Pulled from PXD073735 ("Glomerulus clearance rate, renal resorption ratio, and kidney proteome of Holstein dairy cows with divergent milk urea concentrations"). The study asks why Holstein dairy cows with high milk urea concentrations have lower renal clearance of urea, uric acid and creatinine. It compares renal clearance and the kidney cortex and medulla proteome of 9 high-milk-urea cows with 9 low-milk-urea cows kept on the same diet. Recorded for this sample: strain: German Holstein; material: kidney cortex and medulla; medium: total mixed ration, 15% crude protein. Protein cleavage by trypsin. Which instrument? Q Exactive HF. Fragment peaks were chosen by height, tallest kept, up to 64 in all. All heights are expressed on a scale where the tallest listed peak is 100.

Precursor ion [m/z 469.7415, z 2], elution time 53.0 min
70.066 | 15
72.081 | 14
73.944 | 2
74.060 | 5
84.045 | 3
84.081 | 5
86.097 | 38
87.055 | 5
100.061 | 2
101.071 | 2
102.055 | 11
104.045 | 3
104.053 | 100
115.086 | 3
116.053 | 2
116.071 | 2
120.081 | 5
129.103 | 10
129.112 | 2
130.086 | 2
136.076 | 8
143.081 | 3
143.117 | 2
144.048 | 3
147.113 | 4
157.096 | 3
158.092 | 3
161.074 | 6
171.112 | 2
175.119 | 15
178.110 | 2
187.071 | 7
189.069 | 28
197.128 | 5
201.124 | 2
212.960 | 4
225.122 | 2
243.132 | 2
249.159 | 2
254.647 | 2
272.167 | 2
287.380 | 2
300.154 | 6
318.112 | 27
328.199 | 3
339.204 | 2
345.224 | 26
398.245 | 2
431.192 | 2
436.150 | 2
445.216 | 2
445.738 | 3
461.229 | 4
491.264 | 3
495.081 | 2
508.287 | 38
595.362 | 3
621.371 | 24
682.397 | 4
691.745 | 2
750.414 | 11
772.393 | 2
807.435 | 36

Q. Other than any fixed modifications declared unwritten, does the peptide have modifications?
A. The answer is no.

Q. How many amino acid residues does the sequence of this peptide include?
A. It has 8 residues.

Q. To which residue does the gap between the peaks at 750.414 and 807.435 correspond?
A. A residue mass of 57.021, that of glycine (G), matches the observed gap of 57.021.

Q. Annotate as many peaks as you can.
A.
175.12,y1
345.22,y3
508.29,y4
254.65,y4++
621.37,y5
750.41,y6
807.44,y7
189.07,b2
318.11,b3
431.19,b4
158.09,y1-NH3
328.20,y3-NH3
491.26,y4-NH3
161.07,a2
461.23,p-NH3++
143.12,int GL-CO
171.11,int GL
187.07,int GE
225.12,int EL-H2O
243.13,int EL
300.15,int GEL
84.05,Imm-E-H2O
86.10,Imm-L/I
102.06,Imm-E
104.05,Imm-M
129.11,Imm-R
136.08,Imm-Y

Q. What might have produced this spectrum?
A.
1. MGELYGLR, very high

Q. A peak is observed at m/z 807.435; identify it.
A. m/z 807.435 is due to y7, that is, the last 7 residues (GELYGLR), charge 1+.

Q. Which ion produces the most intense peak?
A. The ion observed at m/z 104.053 is Imm-M. It represents the immonium ion of methionine.

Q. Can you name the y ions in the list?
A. y1, y3, y4, y5, y6 and y7.

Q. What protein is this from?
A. NADH dehydrogenase [ubiquinone] 1 alpha subcomplex subunit 13 (NDUFA13, Q95KV7), residues 121 to 128 (shared; other genes: 1).